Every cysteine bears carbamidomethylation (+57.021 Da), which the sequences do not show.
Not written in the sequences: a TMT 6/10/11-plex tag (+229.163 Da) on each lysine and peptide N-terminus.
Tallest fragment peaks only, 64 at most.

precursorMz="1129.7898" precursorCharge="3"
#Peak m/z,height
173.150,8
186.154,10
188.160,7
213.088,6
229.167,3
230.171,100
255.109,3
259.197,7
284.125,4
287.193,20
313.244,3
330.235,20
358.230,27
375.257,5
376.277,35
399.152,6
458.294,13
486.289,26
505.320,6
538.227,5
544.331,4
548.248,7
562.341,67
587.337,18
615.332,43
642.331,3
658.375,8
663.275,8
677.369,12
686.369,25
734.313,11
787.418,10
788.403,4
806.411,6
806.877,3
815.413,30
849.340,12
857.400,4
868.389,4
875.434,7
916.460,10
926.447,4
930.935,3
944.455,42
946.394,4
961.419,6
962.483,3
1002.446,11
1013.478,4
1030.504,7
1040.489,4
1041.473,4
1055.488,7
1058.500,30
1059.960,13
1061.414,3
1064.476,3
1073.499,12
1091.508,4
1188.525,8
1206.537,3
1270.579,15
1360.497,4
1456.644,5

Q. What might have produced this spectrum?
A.
#1 GAQEAEENPDADREFDDES[Phospho]S[Phospho]EDGEK: firm, 99%

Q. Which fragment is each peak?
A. y1 at 376.277 | y2 at 505.320 | y3 at 562.341 | y4 at 677.369 | y5 at 806.411 | b1 at 287.193 | b2 at 358.230 | b3 at 486.289 | b4 at 615.332 | b5 at 686.369 | b6 at 815.413 | b7 at 944.455 | b8 at 1058.500 | b10 at 1270.579 | b12 at 1456.644 | b13++ at 806.877 | b16++ at 1002.446 | b17++ at 1059.960 | y3-H2O at 544.331 | y5-H2O at 788.403 | y6-H3PO4 at 875.434 | b7-H2O at 926.447 | b8-H2O at 1040.489 | b8-NH3 at 1041.473 | a1 at 259.197 | a2 at 330.235 | a3 at 458.294 | a4 at 587.337 | a5 at 658.375 | a6 at 787.418 | a7 at 916.460 | a8 at 1030.504 | internal-PD at 213.088 | internal-PDA at 284.125 | internal-PDAD at 399.152 | internal-DREF at 548.248 | intact tag at 230.171

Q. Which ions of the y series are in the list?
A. y1, y2, y3, y4 and y5.

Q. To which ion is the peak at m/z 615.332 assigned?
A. The peak at m/z 615.332 belongs to b4, i.e. the first 4 residues (GAQE), charge 1+.

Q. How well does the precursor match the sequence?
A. We calculate m/z 1129.7870, so the error is +2.5 ppm.

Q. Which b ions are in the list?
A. b1, b2, b3, b4, b5, b6, b7, b8, b10, b12, b13, b16 and b17.